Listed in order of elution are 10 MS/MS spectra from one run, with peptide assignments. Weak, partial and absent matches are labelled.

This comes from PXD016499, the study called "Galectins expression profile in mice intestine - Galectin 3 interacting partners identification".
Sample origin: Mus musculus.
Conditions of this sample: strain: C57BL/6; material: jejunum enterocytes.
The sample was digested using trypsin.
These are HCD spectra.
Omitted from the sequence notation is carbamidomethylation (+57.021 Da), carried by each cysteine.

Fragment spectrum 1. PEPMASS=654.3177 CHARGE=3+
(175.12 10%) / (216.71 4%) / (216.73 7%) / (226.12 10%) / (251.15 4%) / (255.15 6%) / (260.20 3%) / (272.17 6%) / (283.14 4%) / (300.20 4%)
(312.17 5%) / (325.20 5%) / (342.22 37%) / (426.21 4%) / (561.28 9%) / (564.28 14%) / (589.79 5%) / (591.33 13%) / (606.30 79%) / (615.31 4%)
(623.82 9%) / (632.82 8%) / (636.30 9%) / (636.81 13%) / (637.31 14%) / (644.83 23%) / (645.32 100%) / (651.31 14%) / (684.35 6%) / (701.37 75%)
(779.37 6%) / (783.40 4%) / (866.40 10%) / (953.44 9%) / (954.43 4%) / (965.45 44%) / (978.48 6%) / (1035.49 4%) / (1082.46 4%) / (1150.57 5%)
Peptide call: [Delta:H(2)C(2)]-AQGKPVSGQESSQSPYER
Reliability: 40%
Close rivals: another sequence or form (60%)
Labelled peaks:
175.12 → y_1+
564.28 → y_4+
651.31 → y_5+
779.37 → y_6+
866.40 → y_7+
953.44 → y_8+
1082.46 → y_9+
226.12 → b_2+
283.14 → b_3+
255.15 → a_3+

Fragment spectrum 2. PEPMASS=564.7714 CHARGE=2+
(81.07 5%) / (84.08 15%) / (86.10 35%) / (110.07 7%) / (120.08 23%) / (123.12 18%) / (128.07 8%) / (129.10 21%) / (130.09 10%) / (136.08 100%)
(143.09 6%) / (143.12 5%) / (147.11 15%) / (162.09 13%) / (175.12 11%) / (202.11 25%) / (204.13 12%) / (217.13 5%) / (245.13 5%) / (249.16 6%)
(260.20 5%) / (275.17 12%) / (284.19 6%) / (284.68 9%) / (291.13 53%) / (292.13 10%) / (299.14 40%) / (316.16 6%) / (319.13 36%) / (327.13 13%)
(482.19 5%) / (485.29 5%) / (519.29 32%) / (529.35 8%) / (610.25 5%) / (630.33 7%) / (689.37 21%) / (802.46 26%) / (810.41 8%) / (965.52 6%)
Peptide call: [Delta:H(2)C(2)]-YEYQPFAGK
Reliability: 85%
Close rivals: another sequence or form (15%)
Precursor error: -0.5 ppm
Backbone bonds with an ion: 6 of 8
Labelled peaks:
147.11 → y_1+
204.13 → y_2+
275.17 → y_3+
519.29 → y_5+
810.41 → y_7+
319.13 → b_2+
482.19 → b_3+
610.25 → b_4+
129.10 → y_1-H2O+
130.09 → y_1-NH3+
630.33 → y_6-NH3+
162.09 → a_1+
291.13 → a_2+
316.16 → int(PFA)
84.08 → K-NH3 immonium
120.08 → F immonium
136.08 → Y immonium

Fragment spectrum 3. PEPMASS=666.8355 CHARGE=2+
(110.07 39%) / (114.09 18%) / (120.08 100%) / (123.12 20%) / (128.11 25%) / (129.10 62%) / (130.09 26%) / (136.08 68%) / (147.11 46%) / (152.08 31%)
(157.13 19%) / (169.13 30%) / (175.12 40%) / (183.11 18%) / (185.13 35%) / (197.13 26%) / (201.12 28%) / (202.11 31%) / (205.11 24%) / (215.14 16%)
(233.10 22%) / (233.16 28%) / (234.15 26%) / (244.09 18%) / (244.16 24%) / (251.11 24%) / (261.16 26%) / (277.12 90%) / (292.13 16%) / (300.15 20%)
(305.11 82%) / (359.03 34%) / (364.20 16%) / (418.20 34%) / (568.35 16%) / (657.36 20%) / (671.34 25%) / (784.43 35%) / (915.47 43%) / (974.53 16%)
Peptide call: [Acetyl]-DFLMLAQTHSK
Reliability: 50%
Close rivals: another sequence or form (50%)
Labelled peaks:
147.11 → y_1+
234.15 → y_2+
671.34 → y_6+
784.43 → y_7+
915.47 → y_8+
305.11 → b_2+
418.20 → b_3+
129.10 → y_1-H2O+
130.09 → y_1-NH3+
277.12 → a_2+
157.13 → int(LA-CO)
185.13 → int(LA)
233.16 → int(FL-CO)
261.16 → int(FL)
110.07 → H immonium
120.08 → F immonium

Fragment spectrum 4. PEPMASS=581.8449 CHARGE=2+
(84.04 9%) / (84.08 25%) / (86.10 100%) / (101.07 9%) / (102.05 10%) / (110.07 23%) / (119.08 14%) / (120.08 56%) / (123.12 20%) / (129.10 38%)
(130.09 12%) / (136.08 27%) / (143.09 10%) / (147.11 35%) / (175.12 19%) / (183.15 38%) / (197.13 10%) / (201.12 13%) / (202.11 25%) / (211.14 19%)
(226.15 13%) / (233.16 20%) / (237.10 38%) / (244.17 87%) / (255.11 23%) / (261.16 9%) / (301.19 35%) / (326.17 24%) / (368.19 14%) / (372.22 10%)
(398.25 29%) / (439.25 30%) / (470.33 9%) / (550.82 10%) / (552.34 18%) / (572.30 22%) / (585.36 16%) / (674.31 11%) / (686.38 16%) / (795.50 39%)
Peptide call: TH[Oxidation]LPIDLLPK
Reliability: 75%
Close rivals: another sequence or form (25%)
Labelled peaks:
147.11 → y_1+
244.17 → y_2+
470.33 → y_4+
585.36 → y_5+
795.50 → y_7+
398.25 → y_7++
255.11 → b_2+
368.19 → b_3+
129.10 → y_1-H2O+
130.09 → y_1-NH3+
226.15 → y_2-H2O+
237.10 → b_2-H2O+
183.15 → int(LP-CO)
211.14 → int(LP)
326.17 → int(PID)
439.25 → int(LPID)
552.34 → int(PIDLL)
84.08 → K-NH3 immonium
86.10 → L/I immonium
110.07 → H immonium

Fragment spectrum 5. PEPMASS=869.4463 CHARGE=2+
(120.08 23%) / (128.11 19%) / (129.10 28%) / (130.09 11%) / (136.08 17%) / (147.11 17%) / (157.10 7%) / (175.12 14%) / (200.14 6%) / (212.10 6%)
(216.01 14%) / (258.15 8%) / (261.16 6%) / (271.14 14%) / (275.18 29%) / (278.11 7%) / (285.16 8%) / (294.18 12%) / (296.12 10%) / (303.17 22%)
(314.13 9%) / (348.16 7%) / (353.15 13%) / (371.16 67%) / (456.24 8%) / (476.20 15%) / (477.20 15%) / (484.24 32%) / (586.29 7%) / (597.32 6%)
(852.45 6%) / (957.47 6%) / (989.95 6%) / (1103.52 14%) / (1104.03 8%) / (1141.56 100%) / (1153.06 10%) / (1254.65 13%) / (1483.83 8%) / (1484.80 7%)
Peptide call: [Delta:H(2)C(2)]-ESAGLIPSPELQEWR
Reliability: 40%
Close rivals: another sequence or form (60%)
Labelled peaks:
175.12 → y_1+
957.47 → y_7+
1141.56 → y_9+
1254.65 → y_10+
314.13 → b_3+
371.16 → b_4+
484.24 → b_5+
597.32 → b_6+
296.12 → b_3-H2O+
353.15 → b_4-H2O+
456.24 → a_5+

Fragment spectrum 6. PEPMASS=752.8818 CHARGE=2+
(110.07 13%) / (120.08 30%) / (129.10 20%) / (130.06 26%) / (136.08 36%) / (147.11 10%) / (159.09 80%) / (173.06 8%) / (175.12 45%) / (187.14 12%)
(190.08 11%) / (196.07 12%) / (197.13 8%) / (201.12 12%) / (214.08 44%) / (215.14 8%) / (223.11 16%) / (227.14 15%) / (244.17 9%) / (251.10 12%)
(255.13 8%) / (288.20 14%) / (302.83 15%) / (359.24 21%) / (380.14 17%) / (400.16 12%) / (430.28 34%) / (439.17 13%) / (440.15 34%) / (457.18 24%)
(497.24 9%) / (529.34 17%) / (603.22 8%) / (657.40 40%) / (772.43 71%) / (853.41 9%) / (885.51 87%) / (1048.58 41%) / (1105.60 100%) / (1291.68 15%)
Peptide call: [Acetyl]-GNWGYLDQVAALR
Reliability: 65%
Close rivals: another sequence or form (35%)
Labelled peaks:
175.12 → y_1+
288.20 → y_2+
359.24 → y_3+
430.28 → y_4+
529.34 → y_5+
657.40 → y_6+
772.43 → y_7+
885.51 → y_8+
1048.58 → y_9+
1105.60 → y_10+
1291.68 → y_11+
214.08 → b_2+
400.16 → b_3+
457.18 → b_4+
196.07 → b_2-H2O+
439.17 → b_4-H2O+
440.15 → b_4-NH3+
603.22 → b_5-NH3+
136.08 → Y immonium
159.09 → W immonium

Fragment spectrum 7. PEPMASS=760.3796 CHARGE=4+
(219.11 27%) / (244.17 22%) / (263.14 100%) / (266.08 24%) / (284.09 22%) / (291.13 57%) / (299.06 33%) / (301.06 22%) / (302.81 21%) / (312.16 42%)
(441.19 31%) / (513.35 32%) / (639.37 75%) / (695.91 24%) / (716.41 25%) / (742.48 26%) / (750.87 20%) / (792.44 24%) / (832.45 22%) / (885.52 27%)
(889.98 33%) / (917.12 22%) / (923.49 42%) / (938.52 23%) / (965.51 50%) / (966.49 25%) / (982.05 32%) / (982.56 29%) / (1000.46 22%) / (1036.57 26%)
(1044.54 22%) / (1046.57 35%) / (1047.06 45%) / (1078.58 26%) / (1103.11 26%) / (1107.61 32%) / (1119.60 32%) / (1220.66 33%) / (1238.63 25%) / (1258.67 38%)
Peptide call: no reliable match

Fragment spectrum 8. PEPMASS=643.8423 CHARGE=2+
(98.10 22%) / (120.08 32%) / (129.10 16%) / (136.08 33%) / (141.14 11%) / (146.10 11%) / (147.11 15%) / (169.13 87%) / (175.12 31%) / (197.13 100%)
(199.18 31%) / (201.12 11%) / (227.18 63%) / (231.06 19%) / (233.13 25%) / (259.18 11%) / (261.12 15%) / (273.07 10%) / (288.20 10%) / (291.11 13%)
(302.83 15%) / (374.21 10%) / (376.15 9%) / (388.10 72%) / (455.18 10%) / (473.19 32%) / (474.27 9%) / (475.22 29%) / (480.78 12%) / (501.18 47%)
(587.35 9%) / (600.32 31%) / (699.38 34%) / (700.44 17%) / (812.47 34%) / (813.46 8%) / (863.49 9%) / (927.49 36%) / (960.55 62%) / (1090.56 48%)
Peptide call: [Delta:H(2)C(2)]-VAYDLVYYVR
Reliability: 80%
Close rivals: another sequence or form (20%)
Labelled peaks:
175.12 → y_1+
600.32 → y_4+
699.38 → y_5+
812.47 → y_6+
927.49 → y_7+
1090.56 → y_8+
197.13 → b_2+
475.22 → b_4+
98.10 → a_1+
169.13 → a_2+
136.08 → Y immonium

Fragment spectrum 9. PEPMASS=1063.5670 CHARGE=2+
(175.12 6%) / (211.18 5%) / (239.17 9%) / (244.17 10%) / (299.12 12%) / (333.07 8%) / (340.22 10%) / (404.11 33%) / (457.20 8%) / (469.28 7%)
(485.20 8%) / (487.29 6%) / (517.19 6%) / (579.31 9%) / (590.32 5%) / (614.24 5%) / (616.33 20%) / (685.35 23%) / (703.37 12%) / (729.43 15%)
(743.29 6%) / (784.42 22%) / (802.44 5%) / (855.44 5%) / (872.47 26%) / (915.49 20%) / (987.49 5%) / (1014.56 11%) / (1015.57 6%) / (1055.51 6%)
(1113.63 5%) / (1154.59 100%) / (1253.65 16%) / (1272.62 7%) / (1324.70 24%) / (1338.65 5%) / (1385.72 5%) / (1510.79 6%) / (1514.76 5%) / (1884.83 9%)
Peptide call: [Delta:H(2)C(2)]-LVTFESVAVPLQQGAEQQR
Reliability: 90%
Close rivals: n/a
Precursor error: +1.3 ppm
Backbone bonds with an ion: 9 of 18
Labelled peaks:
175.12 → y_1+
1154.59 → y_10+
1253.65 → y_11+
1324.70 → y_12+
1510.79 → y_14+
239.17 → b_2+
340.22 → b_3+
487.29 → b_4+
616.33 → b_5+
703.37 → b_6+
469.28 → b_4-H2O+
685.35 → b_6-H2O+
784.42 → b_7-H2O+
211.18 → a_2+
457.20 → int(AEQQ)

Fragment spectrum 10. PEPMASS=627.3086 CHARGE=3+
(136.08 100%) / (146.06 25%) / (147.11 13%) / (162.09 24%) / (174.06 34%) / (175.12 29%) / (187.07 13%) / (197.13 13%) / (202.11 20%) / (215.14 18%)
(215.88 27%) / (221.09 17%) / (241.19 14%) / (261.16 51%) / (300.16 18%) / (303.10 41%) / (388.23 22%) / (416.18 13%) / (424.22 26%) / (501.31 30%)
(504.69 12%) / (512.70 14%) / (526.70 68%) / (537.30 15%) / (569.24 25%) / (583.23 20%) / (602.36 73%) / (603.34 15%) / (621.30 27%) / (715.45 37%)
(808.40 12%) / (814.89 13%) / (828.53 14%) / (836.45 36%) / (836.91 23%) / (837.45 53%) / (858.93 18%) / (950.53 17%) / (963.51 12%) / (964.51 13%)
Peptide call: YGSSLEFTELLTLVNR + a calcium ion in place of two protons (+37.947 Da) (site open)
Reliability: 90%
Close rivals: n/a
Labelled peaks:
175.12 → y_1+
388.23 → y_3+
501.31 → y_4+
602.36 → y_5+
715.45 → y_6+
828.53 → y_7+
603.34 → y_10++
858.93 → y_15++
221.09 → b_2+
621.30 → parent-H2O+++
136.08 → Y immonium